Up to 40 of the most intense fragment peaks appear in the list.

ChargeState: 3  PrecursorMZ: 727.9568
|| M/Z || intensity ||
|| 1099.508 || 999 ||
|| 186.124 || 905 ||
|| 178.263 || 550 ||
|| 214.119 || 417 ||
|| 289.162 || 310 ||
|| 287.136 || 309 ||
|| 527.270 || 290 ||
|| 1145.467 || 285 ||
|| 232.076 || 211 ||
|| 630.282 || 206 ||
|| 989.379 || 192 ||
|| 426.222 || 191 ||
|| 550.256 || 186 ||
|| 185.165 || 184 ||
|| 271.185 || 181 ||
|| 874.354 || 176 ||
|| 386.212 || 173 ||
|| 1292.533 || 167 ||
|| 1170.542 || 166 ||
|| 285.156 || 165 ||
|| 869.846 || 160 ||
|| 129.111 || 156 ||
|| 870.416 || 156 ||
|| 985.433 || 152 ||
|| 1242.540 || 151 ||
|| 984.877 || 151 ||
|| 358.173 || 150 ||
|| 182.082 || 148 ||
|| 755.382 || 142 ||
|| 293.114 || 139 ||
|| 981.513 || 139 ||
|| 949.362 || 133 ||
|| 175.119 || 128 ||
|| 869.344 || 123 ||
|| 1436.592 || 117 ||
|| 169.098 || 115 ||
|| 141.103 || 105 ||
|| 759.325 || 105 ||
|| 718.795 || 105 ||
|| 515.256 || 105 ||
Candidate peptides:
- NVAC(+57.02)ADDGSFC(+57.02)DDEVTHGGR (99%)
Mods: carbamidomethylation on C4 and carbamidomethylation on C11
Calculated monoisotopic mass: 2180.8487 Da
Precursor error: -0.1 ppm
Protein's organism: Rhizobium etli
Observed mass: 2180.849 Da
Residues the ladder does not order: N1-V2, A5-D7, G8-S9, E14-V15
Peak identities: {"186.12": "a2", "214.12": "b2", "289.16": "y3", "527.27": "y5", "1145.47": "y10", "232.08": "int(AC(+57.02))", "426.22": "y4", "1292.53": "y11", "285.16": "b3", "869.85": "y16 2+ iso1", "870.42": "y8", "985.43": "y9", "984.88": "y18 2+", "755.38": "y7", "949.36": "y17 2+", "175.12": "y1", "869.34": "y16 2+", "1436.59": "y13", "718.80": "y13 2+"}
Probable second peptide in the scan: TGQAPGFSYTDANK [z=2] - b3 287.14, b4 358.17, y10 1099.51, y11 1170.54

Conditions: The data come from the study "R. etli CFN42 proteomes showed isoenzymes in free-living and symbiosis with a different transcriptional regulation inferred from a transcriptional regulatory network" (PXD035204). Taxonomy: Rhizobium etli CFN 42. Proteins were cut into peptides with trypsin. Mass spectrometer: LTQ. Fragmentation method: HCD.